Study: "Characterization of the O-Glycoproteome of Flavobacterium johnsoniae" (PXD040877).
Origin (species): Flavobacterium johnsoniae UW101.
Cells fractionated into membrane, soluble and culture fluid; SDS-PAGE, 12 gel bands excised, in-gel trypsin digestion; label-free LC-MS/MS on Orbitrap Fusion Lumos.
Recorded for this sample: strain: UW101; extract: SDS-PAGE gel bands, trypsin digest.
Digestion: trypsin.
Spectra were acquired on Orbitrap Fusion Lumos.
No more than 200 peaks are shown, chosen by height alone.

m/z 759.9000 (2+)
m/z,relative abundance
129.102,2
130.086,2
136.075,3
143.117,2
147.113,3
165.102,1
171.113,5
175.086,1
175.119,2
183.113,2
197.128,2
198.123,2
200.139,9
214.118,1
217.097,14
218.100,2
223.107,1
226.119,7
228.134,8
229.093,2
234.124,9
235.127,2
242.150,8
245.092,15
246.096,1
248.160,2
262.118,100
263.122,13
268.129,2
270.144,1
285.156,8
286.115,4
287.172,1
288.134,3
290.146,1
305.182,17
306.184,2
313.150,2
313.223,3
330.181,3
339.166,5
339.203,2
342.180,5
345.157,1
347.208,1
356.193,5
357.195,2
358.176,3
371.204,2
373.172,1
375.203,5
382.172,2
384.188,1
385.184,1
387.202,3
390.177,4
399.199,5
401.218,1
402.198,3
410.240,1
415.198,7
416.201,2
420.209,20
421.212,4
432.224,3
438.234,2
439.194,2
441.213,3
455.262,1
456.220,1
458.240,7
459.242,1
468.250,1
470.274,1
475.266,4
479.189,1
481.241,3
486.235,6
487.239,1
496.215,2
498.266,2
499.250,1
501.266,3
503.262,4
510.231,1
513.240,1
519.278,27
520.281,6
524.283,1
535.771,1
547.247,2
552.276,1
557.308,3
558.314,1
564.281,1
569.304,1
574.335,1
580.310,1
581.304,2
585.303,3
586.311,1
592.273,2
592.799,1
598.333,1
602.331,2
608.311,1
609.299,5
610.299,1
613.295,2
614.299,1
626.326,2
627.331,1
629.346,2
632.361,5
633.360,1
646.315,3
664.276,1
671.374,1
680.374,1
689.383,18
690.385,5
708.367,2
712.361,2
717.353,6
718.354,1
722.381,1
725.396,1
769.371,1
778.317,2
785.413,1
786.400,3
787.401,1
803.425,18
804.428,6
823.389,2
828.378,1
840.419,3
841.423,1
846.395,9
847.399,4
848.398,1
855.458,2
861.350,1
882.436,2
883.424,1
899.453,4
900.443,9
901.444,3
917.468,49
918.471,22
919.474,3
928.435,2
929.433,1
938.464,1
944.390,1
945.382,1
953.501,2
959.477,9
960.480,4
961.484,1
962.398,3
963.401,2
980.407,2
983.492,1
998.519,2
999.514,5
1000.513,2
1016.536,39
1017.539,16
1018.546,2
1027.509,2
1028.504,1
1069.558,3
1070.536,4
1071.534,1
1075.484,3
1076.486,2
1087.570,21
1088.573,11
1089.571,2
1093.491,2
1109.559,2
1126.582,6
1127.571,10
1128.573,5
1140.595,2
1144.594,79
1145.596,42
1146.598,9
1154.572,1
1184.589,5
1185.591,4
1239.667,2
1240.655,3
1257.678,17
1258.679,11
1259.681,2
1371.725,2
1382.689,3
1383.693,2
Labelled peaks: 129.102 y1-H2O, 130.086 y1-NH3, 143.117 IG-CO internal, 147.113 y1, 171.113 IG internal, 200.139 NI-CO internal, 214.118 VN internal, 228.134 NI internal, 229.093 NN internal, 234.124 a2, 235.127 a2 13C, 242.150 IGA internal, 245.092 b2-NH3, 246.096 b2-NH3 13C, 248.160 y2, 262.118 b2, 263.122 b2 13C, 285.156 NIG internal, 286.115 NNG internal, 287.172 y3-H2O, 305.182 y3, 306.184 y3 13C, 347.208 a3, 356.193 NIGA internal, 357.195 NIGA internal 13C, 358.176 b3-NH3, 373.172 VDGT internal, 375.203 b3, 385.184 VNNG internal, 399.199 AVNN internal, 402.198 y4-H2O, 415.198 b4-NH3, 416.201 b4-NH3 13C, 420.209 y4, 421.212 y4 13C, 432.224 b4, 475.266 a5, 486.235 b5-NH3, 487.239 b5-NH3 13C, 501.266 y5-H2O, 503.262 b5, 519.278 y5, 520.281 y5 13C, 574.335 a6, 585.303 b6-NH3, 586.311 b6-NH3 13C, 602.331 b6, 629.346 y13 2+, 632.361 y6, 633.360 y6 13C, 671.374 y7-H2O, 689.383 y7, 690.385 y7 13C, 785.413 y8-H2O, 786.400 y8-NH3, 787.401 y8-NH3 13C, 803.425 y8, 804.428 y8 13C, 899.453 y9-H2O, 900.443 y9-NH3, 901.444 y9-NH3 13C, 917.468 y9, 918.471 y9 13C, 919.474 y9 13C2, 983.492 b10-NH3, 998.519 y10-H2O, 999.514 y10-NH3, 1000.513 y10-NH3 13C, 1016.536 y10, 1017.539 y10 13C, 1018.546 y10 13C2, 1069.558 y11-H2O, 1087.570 y11, 1088.573 y11 13C, 1089.571 y11 13C2, 1126.582 y12-H2O, 1127.571 y12-NH3, 1128.573 y12-NH3 13C, 1144.594 y12, 1145.596 y12 13C, 1146.598 y12 13C2, 1239.667 y13-H2O, 1240.655 y13-NH3, 1257.678 y13, 1258.679 y13 13C, 1259.681 y13 13C2, 1371.725 y14
Sequences that fit:
  FNIGAVNNGIVDGTK: confident, 99%
PTMs: none; Elemental formula: C66H107N19O22; Theoretical neutral mass: 1517.7838 Da; Bond coverage: 14 of 14; Protein: Uncharacterized protein (Fjoh_3246, A5FEV3); Species: Flavobacterium johnsoniae; Precursor neutral mass: 1517.785 Da; Residues the ladder does not order: none
Likely co-fragmented peptide: ESYFHNTTIPQIEAVQEDR (3+, m/z 759.70): 175.119 y1, 290.146 y2, 547.247 y4, 646.315 y5, 664.276 b5, 717.353 y6, 778.317 b6, 846.395 y7, 959.477 y8, 980.407 b8, 1093.491 b9, 1184.589 y10